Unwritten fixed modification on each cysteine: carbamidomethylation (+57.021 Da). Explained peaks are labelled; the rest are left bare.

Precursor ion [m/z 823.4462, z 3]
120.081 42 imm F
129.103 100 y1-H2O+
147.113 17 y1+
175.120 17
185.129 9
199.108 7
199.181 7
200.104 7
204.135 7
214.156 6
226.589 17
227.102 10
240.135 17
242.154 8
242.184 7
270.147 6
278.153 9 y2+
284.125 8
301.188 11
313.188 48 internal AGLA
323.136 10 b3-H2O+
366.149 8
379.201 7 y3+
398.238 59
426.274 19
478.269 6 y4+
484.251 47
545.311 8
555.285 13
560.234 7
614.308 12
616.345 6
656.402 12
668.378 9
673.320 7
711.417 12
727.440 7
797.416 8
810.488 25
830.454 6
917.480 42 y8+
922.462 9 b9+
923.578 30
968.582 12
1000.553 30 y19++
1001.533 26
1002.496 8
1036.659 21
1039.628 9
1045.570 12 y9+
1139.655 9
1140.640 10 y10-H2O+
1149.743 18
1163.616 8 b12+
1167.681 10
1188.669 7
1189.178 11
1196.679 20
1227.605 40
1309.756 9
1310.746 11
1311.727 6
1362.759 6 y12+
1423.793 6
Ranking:
#1 (-17.03)-QTQKPDLAGLAGFLKPLNDVTMK - high
Modifications: cyclisation to pyroglutamate on the N-terminus | Calculated monoisotopic mass: 2467.3145 Da | Mass error: +0.9 ppm | Share of listed intensity explained: 35% | Neutral mass: 2467.317 Da

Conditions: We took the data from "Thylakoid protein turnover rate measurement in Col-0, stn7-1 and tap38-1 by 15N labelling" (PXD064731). The sample was prepared from Arabidopsis thaliana. Sample details: strain: Col-0; genotype: wild type; treatment: 15N metabolic labelling. Digested with trypsin. Instrument = Orbitrap Exploris 240; fragmentation = HCD.